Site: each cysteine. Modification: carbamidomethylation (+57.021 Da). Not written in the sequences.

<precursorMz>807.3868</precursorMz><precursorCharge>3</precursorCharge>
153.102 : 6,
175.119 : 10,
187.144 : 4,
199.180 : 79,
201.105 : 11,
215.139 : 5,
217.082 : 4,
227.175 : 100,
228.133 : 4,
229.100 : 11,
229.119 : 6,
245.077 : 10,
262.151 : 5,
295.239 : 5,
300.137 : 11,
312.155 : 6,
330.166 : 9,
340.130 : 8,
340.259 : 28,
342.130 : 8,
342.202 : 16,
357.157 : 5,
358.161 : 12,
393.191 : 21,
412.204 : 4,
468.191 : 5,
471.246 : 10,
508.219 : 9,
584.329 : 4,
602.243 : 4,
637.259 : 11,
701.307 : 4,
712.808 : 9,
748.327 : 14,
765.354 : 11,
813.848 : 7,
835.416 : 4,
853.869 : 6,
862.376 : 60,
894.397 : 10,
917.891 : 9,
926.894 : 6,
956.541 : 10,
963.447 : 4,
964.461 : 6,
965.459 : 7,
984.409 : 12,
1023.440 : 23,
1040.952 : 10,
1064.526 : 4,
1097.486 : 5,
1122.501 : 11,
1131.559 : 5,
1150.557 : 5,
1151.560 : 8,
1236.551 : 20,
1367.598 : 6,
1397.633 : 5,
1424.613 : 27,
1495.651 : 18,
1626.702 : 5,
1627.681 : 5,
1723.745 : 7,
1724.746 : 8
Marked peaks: 175.119 y1 | 262.151 y2 | 393.191 y3 | 508.219 y4 | 637.259 y5 | 765.354 y6 | 894.397 y7 | 1023.440 y8 | 1122.501 y9 | 1236.551 y10 | 1367.598 y11 | 1424.613 y12 | 712.808 y12(2+) | 1495.651 y13 | 748.327 y13(2+) | 1626.702 y14 | 813.848 y14(2+) | 1723.745 y15 | 862.376 y15(2+) | 926.894 y16(2+) | 984.409 y17(2+) | 1040.952 y18(2+) | 1097.486 y19(2+) | 227.175 b2 | 340.259 b3 | 853.869 y15-NH3(2+) | 917.891 y16-H2O(2+) | 199.180 a2 | 201.105 internal-PM-CO | 217.082 internal-DE-CO | 229.100 internal-PM | 229.119 internal-LD | 245.077 internal-DE | 300.137 internal-PMA | 342.130 internal-DEP | 342.202 internal-LLD | 357.157 internal-PMAG | 358.161 internal-LDE | 471.246 internal-LLDE | 602.243 internal-PMAGMN | 1724.746 y15 M+1
Possible sequences:
  LLLLDEPMAGMNVEEKEDMSR	99%
Precursor error: -2.0 ppm
Cleavages seen: 19 of 20
Taxon: Ruegeria pomeroyi
Observed mass: 2419.139 Da
Stretches of unproven order: none

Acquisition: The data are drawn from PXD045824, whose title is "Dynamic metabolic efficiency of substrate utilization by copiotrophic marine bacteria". Organisms in this study: Alteromonas macleodii and Ruegeria pomeroyi DSS-3. The peptides come from proteins digested with trypsin. Acquisition instrument: Orbitrap Fusion.